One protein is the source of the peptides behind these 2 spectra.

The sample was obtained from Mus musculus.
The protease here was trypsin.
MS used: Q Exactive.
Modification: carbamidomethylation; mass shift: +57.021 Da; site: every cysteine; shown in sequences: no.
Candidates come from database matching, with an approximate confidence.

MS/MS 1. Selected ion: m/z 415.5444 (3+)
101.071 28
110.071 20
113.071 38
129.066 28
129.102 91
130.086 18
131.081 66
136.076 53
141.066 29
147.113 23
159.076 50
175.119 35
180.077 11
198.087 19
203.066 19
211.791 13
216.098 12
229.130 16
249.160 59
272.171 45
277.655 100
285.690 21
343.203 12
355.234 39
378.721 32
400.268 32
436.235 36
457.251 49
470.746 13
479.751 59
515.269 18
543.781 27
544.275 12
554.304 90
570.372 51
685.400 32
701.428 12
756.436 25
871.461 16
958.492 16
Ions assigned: y1 +R at 175.119, y2 +P at 272.171, y3 +K at 400.268, y5 +GL at 570.372, y5^2+ at 285.690, y6 +D at 685.400, y6^2+ at 343.203, y7 +A at 756.436, y7^2+ at 378.721, y8 +D at 871.461, y8^2+ at 436.235, y9 +S at 958.492, y9^2+ at 479.751, y10^2+ +A at 515.269, y11^2+ +G at 543.781, b2 +GT at 159.076, b3 +G at 216.098, y9-18^2+ at 470.746, b2-18 at 141.066, b3-18 at 198.087, a2 at 131.081, internal-GA-28 at 101.071, internal-GA at 129.066, internal-SD at 203.066
Likeliest peptide: GTGASDADGLKPR (prob. 0.99)

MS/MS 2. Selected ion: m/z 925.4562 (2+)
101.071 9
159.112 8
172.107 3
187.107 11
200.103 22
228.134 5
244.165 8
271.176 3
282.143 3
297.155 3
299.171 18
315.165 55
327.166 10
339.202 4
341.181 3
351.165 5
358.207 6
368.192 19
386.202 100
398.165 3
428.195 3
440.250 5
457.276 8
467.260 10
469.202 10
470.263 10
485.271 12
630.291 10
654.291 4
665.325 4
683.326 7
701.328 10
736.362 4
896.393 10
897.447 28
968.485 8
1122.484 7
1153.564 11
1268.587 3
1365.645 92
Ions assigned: y2 +PK at 244.165, y4 +PE at 470.263, y5 +C at 630.291, y6 +A at 701.328, y8 +PV at 897.447, y9 +A at 968.485, y12 +GGA at 1153.564, y13 +D at 1268.587, y14 +P at 1365.645, y14^2+ at 683.326, b2 +SV at 187.107, b3 +Q at 315.165, b4 +A at 386.202, b5 +V at 485.271, b3-18 at 297.155, b4-18 at 368.192, b5-18 at 467.260, b8-18 at 736.362, a2 at 159.112, a4 at 358.207, a5 at 457.276, internal-QA-28 at 172.107, internal-QA at 200.103, internal-VQ at 228.134, internal-VQA at 299.171, internal-AAPV at 339.202, internal-PDGGA at 398.165, internal-PVAC at 428.195, internal-PDGGAA at 469.202, internal-PVACPE at 654.291, Imm-Q at 101.071
Likeliest peptide: SVQAVPDGGAAPVACPEPK (prob. 0.99)

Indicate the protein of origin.
Crystallin beta-gamma domain containing 1 (Crybg1, A0A0G2JG52).